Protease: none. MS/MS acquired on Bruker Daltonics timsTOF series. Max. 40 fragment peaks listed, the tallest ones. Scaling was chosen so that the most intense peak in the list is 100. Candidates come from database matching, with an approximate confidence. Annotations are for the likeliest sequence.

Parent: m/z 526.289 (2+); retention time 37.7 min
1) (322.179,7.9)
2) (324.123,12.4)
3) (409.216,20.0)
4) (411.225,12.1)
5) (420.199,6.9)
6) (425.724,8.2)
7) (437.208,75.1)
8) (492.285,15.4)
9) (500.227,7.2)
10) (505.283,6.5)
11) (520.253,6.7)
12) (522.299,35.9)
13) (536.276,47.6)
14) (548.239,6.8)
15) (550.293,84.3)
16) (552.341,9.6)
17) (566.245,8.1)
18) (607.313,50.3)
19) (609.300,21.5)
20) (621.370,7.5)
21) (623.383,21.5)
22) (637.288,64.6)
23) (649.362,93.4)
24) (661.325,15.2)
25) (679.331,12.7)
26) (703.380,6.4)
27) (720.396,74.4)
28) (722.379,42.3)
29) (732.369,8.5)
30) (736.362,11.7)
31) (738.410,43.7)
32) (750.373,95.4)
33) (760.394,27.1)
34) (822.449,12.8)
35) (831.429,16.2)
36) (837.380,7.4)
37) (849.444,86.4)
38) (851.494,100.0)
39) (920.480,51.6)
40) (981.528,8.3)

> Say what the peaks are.
851.494 [y8+]; 750.373 [b7+]; 849.444 [b8+]; 437.208 [internal-IDAH]; 720.396 [y7-H2O+]; 637.288 [b6+]; 920.480 [b9+]; 738.410 [y7+]; 722.379 [a7+]; 609.300 [a6+]; 623.383 [y6+]; 831.429 [b8-H2O+]; 324.123 [internal-DAH]; 552.341 [y5+]; 732.369 [b7-H2O+]; 500.227 [b5+]

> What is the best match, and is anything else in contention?
AEIDAHLVAL
Confidence: 99%

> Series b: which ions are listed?
b5, b6, b7, b8 and b9.

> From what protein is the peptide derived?
Proteasome subunit alpha type-6 (PSMA6, P60900), residues 233 to 242.

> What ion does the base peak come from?
The ion y8+ gives the peak at m/z 851.494; it corresponds to the last 8 residues (IDAHLVAL), charge 1+.

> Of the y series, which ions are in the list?
y5, y6, y7 and y8.